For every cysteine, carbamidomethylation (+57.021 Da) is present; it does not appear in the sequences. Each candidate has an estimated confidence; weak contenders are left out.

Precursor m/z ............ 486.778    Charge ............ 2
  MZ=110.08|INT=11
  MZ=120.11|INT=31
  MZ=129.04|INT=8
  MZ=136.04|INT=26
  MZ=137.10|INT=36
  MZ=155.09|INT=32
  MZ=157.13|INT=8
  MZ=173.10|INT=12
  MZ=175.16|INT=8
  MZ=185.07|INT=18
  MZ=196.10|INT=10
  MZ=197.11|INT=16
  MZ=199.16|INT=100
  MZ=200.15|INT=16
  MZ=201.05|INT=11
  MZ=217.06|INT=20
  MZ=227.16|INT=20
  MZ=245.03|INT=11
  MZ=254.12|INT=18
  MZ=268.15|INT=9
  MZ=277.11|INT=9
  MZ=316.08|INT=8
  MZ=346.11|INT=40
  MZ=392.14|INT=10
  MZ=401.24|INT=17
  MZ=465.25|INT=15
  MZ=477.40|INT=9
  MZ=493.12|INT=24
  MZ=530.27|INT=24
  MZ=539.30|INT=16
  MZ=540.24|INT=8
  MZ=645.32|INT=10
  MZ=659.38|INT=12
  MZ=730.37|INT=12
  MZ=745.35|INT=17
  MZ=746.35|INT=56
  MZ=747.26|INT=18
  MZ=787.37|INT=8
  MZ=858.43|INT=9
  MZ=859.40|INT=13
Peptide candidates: {"LITDEFVK(+8.01)": "99%"}
Molecular formula: C39[13C]6H73N7[15N]2O14 | Theoretical neutral mass: 971.5419 Da | Explained intensity: 50% | Cleavages seen: 7 of 7 | Order taken from the database: none
Explained peaks:
immonium F	120.11
y1-H2O	137.10
y1	155.09
a2	199.16
b2	227.16
y2	254.12
y3	401.24
y4	530.27
y5	645.32
y6	746.35
y6 M+1	747.26
y7	859.40

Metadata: This sample is of Homo sapiens origin. The spectra were recorded on Orbitrap Fusion. Expect fragment mass errors of up to 0.5 m/z.